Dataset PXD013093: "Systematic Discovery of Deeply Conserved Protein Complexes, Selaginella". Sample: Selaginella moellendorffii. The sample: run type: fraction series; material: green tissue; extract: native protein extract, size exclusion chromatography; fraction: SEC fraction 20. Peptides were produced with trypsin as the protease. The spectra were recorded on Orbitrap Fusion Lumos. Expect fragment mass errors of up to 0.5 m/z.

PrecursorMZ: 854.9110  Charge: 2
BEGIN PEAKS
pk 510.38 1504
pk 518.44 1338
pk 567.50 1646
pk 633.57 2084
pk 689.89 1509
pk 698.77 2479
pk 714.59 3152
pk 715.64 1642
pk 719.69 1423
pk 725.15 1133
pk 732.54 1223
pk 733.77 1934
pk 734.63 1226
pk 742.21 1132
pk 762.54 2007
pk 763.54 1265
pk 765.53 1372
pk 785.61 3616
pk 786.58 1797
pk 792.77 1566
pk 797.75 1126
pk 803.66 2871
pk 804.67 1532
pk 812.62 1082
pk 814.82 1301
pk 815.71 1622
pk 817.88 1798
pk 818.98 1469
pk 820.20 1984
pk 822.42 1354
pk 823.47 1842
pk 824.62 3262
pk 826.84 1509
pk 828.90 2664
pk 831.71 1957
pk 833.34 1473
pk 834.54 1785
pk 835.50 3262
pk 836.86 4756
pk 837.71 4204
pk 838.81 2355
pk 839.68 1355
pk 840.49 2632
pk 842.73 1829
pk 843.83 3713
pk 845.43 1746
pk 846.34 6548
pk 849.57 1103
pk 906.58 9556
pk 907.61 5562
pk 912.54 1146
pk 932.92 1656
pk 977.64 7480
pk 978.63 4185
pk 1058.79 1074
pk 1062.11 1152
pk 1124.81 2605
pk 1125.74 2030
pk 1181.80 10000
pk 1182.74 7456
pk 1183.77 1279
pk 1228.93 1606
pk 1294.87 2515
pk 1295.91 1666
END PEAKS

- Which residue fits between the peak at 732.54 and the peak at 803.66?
  A residue mass of 71.04, that of alanine (A), matches the observed gap of 71.12.

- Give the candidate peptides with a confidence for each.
  ELATLGFAGSEDTNAGR, 99%

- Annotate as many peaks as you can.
  518.44 y5+, 633.57 y6+, 762.54 y7+, 849.57 y8+, 906.58 y9+, 977.64 y10+, 1124.81 y11+, 1181.80 y12+, 1294.87 y13+, 698.77 y14++, 732.54 b7+, 803.66 b8+, 567.50 b6-H2O+, 714.59 b7-H2O+, 785.61 b8-H2O+, 842.73 b9-H2O+, 1058.79 b11-H2O+, 846.34 p-H2O++, 715.64 b7-H2O+ isotope, 763.54 y7+ isotope, 786.58 b8-H2O+ isotope, 804.67 b8+ isotope, 907.61 y9+ isotope, 978.63 y10+ isotope, 1125.74 y11+ isotope, 1182.74 y12+ isotope, 1295.91 y13+ isotope